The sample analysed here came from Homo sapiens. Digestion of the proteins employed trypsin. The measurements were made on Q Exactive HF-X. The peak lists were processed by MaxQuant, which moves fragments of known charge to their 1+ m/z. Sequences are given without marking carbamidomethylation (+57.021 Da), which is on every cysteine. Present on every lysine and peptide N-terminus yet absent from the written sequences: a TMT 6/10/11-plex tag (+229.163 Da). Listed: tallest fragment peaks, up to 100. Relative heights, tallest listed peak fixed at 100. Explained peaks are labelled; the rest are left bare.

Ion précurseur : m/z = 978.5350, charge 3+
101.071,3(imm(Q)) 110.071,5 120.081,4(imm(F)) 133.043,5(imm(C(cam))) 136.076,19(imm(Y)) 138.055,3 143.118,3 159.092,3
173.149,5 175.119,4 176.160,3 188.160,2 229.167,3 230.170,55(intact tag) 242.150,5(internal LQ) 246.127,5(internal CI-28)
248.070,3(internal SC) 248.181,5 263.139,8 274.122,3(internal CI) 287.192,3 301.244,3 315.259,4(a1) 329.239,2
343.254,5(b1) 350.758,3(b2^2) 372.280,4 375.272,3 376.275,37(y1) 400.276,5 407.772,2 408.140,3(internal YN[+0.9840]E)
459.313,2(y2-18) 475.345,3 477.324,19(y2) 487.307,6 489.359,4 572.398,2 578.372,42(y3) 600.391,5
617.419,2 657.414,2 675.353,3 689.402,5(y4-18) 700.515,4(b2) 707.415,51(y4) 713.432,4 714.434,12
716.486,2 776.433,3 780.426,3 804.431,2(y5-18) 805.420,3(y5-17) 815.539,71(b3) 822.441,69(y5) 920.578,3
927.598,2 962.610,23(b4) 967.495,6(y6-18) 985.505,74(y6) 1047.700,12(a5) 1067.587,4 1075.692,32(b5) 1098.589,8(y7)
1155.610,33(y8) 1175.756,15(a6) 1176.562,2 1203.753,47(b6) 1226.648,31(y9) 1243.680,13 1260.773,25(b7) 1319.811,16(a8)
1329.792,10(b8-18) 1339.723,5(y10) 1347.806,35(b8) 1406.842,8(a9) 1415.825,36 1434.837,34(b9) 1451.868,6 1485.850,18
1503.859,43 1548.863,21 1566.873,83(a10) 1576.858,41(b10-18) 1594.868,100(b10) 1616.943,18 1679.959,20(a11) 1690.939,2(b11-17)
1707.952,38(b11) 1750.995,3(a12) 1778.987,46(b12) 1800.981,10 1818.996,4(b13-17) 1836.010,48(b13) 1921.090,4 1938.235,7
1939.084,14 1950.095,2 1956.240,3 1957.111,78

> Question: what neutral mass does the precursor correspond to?
The expression (m/z − 1.00728) × 3 evaluates to 2932.583 Da.

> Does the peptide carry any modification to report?
Yes. Present: deamidation on N16.

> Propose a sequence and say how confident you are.
IKDFLQGSSCIAGIYN[+0.9840]ETTK
Match probability: 99%

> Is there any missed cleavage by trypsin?
It contains 1, located after K2.

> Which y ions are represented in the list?
y1, y2, y3, y4, y5, y6, y7, y8, y9 and y10.